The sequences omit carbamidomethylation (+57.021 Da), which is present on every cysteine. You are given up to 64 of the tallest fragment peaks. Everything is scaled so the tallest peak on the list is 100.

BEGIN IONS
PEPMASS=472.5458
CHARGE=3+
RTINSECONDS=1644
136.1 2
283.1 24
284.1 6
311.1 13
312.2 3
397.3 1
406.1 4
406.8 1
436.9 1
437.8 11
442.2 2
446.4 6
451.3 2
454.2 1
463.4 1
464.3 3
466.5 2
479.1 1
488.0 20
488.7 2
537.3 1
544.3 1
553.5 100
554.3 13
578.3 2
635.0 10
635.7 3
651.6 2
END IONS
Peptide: FYMYGVDHPMR (prob. 0.90)
Modifications: none | Calculated monoisotopic mass: 1414.6162 Da | Mass error: -0.5 ppm | Bonds covered: 4 of 10 | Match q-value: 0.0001 | Residues whose order the peaks leave open: G5-R11
Ion assignments:
283.1	a_2+
311.1	b_2+
406.1	y_7++
442.2	b_3+
488.0	y_8++
553.5	y_9++
635.0	y_10++

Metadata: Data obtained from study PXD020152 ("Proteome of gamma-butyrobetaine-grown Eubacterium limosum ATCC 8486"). Sample source (organism): Eubacterium limosum. Recorded for this sample: strain: ATCC 8486; genome: CP019962.1; material: cells; treatment: gamma-butyrobetaine as growth substrate; dose: 50 mM; medium: defined anaerobic low salt medium. Digestion: trypsin. Spectra were acquired on Orbitrap Fusion. Fragment masses are of low resolution, good to about 0.5 m/z.